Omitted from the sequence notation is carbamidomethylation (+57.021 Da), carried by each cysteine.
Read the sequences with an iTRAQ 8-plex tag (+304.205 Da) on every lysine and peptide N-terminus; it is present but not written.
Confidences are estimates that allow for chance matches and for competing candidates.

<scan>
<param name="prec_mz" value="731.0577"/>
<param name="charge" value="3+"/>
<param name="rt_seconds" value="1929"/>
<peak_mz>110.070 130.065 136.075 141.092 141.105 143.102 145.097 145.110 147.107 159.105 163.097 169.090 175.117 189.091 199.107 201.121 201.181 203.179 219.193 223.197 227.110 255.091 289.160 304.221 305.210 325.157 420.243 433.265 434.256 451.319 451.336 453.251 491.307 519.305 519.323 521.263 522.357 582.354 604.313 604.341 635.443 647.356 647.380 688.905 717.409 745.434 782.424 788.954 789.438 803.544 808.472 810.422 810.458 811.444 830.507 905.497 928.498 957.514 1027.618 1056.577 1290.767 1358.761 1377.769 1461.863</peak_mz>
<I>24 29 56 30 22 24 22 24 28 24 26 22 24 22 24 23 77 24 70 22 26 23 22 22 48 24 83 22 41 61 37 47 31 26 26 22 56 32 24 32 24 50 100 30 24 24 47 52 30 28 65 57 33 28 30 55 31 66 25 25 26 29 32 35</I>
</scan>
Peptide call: DVQYFVETPPEMK (prob. 99%)
Modifications: only the fixed ones
Molecular formula: C86[13C]14H155N21[15N]2O29S
Calculated mass: 2190.1492 Da
Share of listed intensity explained: 28%
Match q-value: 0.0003
Protein match: ABC transporter domain-containing protein (Ahy_B01g056447, A0A445AZ12)
Residues: 854-866
Protein's organism: Arachis hypogaea
Residues the ladder does not order: E7-T8, P9-E11
Matched peaks:
imm. Y 136.075
tag ion 305.210
b1 420.243
y1 451.319
y5++ 453.251
a2 491.307
b2 519.305
y2 582.354
b3 647.356
b4 810.422
y5 905.497
b5 957.514
b6 1056.577

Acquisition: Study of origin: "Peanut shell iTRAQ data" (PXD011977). organism=Arachis hypogaea. Sample conditions: run type: fraction series; material: shell; extract: high-pH reversed-phase peptide fraction; itraq channels: mixed treatment conditions. Proteins were subjected to digestion with trypsin. Instrument for these spectra: TripleTOF 5600.